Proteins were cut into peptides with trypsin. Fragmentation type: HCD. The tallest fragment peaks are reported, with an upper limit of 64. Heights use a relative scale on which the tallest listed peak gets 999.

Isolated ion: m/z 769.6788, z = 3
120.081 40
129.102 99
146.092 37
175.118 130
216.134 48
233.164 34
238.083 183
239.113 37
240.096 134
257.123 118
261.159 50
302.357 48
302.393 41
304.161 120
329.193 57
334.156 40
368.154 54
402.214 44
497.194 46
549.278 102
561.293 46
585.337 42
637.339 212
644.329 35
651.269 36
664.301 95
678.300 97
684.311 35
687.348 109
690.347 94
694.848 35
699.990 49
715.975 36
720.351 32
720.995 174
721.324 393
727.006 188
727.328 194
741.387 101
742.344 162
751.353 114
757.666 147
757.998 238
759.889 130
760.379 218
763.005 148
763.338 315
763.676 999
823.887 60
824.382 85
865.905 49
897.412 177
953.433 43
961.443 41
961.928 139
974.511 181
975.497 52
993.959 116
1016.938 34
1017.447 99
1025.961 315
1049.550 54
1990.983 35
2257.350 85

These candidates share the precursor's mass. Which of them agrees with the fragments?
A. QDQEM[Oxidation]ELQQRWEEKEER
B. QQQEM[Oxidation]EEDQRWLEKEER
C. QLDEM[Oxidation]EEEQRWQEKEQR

QQQEM[Oxidation]EEDQRWLEKEER, labeled B.

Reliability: high
Fragment assignments: y1 at 175.12 | y2 at 304.16 | y4 at 561.29 | y5 at 690.35 | y6 2+ at 402.21 | y9 2+ at 637.34 | y10 2+ at 694.85 | y12 2+ at 823.89 | y13 2+ at 897.41 | y14 2+ at 961.93 | y15 2+ at 1025.96 | y15 3+ at 684.31 | b2 at 257.12 | y14-NH3 2+ at 953.43 | y15-CH4SO 2+ at 993.96 | y15-H2O 2+ at 1016.94 | y15-NH3 2+ at 1017.45 | b2-H2O at 239.11 | b2-NH3 at 240.10 | b3-NH3 at 368.15 | b4-NH3 at 497.19 | b10-NH3 2+ at 651.27 | precursor-H2O 3+ at 763.68 | y12 2+ M+1 at 824.38